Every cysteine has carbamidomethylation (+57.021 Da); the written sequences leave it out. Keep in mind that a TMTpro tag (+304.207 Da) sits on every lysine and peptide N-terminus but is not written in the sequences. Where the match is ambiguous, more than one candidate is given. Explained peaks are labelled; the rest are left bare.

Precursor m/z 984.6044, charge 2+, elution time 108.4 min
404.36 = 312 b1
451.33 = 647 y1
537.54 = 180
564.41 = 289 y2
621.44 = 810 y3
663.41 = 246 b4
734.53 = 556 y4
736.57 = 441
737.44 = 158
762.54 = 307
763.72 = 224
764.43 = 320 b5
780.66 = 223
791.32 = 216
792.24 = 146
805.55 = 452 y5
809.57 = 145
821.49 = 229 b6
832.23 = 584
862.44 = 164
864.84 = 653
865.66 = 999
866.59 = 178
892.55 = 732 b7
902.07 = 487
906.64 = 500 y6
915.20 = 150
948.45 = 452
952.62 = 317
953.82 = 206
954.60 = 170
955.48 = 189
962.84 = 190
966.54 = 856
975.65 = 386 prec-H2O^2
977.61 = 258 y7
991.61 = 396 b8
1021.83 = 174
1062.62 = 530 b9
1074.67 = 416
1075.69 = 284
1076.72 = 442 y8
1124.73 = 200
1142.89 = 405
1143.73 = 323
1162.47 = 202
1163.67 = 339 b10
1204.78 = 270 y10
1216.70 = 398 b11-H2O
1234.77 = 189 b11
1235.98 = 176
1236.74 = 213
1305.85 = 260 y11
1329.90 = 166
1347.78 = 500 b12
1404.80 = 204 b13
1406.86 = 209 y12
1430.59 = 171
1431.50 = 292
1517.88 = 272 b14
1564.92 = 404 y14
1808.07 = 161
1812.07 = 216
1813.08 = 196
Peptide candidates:
- VSATTGAVATALGLK	99%
Mods: only the fixed ones | Molecular formula: C75[13C]14H156N18[15N]4O26 | Precursor mass error: +1.5 ppm | Cleavages seen: 13 of 14 | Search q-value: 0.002 | Protein: Sideroflexin-3 (Sfxn3, Q9JHY2) | Protein's organism: Rattus norvegicus | Peptide ends: one end was not made by the enzyme

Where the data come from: Taxon: Rattus norvegicus. The sample: strain: Sprague Dawley; material: supraoptic nucleus (neuronal cell bodies); group: treatments mixed within TMT plex: control and 48 h water deprivation; fraction: 13. Proteins were cut into peptides with trypsin. The instrument in this experiment was Orbitrap Fusion Lumos; ions were fragmented by CID. The fragment scans are low resolution (about ±0.5 m/z).